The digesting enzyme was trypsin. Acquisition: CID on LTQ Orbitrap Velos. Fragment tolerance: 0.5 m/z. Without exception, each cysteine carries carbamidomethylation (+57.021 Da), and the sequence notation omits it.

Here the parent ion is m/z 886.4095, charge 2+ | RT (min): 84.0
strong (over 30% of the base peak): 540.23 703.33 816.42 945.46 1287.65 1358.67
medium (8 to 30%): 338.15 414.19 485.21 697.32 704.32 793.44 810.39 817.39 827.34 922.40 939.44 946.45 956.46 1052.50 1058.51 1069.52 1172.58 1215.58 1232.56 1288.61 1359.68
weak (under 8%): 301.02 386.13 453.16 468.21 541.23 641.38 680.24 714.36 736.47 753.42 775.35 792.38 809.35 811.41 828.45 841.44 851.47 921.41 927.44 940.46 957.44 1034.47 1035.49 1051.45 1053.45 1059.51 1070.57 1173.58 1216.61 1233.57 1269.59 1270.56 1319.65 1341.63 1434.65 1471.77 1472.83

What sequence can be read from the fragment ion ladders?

The precursor, m/z 886.4095 with charge state 2+, has neutral mass 1770.804 Da.

y ions read from the C-terminal end; the starting point is water plus a proton (19.018):
y2 338.15: +319.13 = a gap (could be R + Y, in either order)
y3 453.16: +115.01 = D
y4 540.23: +87.07 = S
y5 703.33: +163.10 = Y
y6 816.42: +113.09 = L/I
y7 945.46: +129.04 = E
y8 1058.51: +113.05 = L/I
y9 1172.58: +114.07 = N
y10 1287.65: +115.07 = D
y11 1358.67: +71.02 = A
y12 1471.77: +113.10 = L/I
Step from the last y ion to MH+: 300.04 = a gap (could be H + Y, or N + W, in either order)

b ladder as read from the N-terminus, with a proton (1.007) as the base:
b(n) 301.02: +300.01 = a gap (could be H + Y, or N + W, in either order)
b(n) 414.19: +113.17 = L/I
b(n) 485.21: +71.02 = A
b(n) 714.36: +229.15 = a gap (could be D + N, or K/Q + T, in either order)
b(n) 827.34: +112.98 = L/I
b(n) 956.46: +129.12 = E
b(n) 1069.52: +113.06 = L/I
b(n) 1232.56: +163.04 = Y
b(n) 1319.65: +87.09 = S
b(n) 1434.65: +115.00 = D
Delta (MH+ - H2O - last b): 319.15 = a gap (could be R + Y, in either order)

What the steps support is <300.01>LADNLELYSD<319.13>; they leave the rest open. Mass does not tell L from I, so L stands for either.

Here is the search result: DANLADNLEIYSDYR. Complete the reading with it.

Gap 300.01 -> DAN (300.107)
Gap 319.13 -> YR (319.164)
Its calculated mass is 1770.806 Da, and the precursor gives 1770.804.

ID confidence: 0.99
Interpreted peaks: y2 +YR at 338.15 | y3 +D at 453.16 | y4 +S at 540.23 | y5 +Y at 703.33 | y6 +I at 816.42 | y7 +E at 945.46 | y8 +L at 1058.51 | y9 +N at 1172.58 | y10 +D at 1287.65 | y11 +A at 1358.67 | y12 +L at 1471.77 | y12(2+) at 736.47 | y13(2+) +N at 793.44 | b3 +DAN at 301.02 | b4 +L at 414.19 | b5 +A at 485.21 | b7 +DN at 714.36 | b8 +L at 827.34 | b9 +E at 956.46 | b10 +I at 1069.52 | b11 +Y at 1232.56 | b12 +S at 1319.65 | b13 +D at 1434.65 | y7-H2O at 927.44 | y10-H2O at 1269.59 | y10-NH3 at 1270.56 | y11-NH3 at 1341.63 | b5-NH3 at 468.21 | b7-NH3 at 697.32 | b8-H2O at 809.35 | b8-NH3 at 810.39 | b9-NH3 at 939.44 | b10-H2O at 1051.45 | b10-NH3 at 1052.50 | b11-NH3 at 1215.58 | a4 at 386.13 | y4+i at 541.23 | y5+i at 704.32 | b8-NH3+i at 811.41 | y6+i at 817.39 | b8+i at 828.45 | b9-NH3+i at 940.46 | y7+i at 946.45 | b9+i at 957.44 | b10-NH3+i at 1053.45 | y8+i at 1059.51 | b10+i at 1070.57 | y9+i at 1173.58 | b11-NH3+i at 1216.61 | b11+i at 1233.57 | y10+i at 1288.61 | y11+i at 1359.68 | y12+i at 1472.83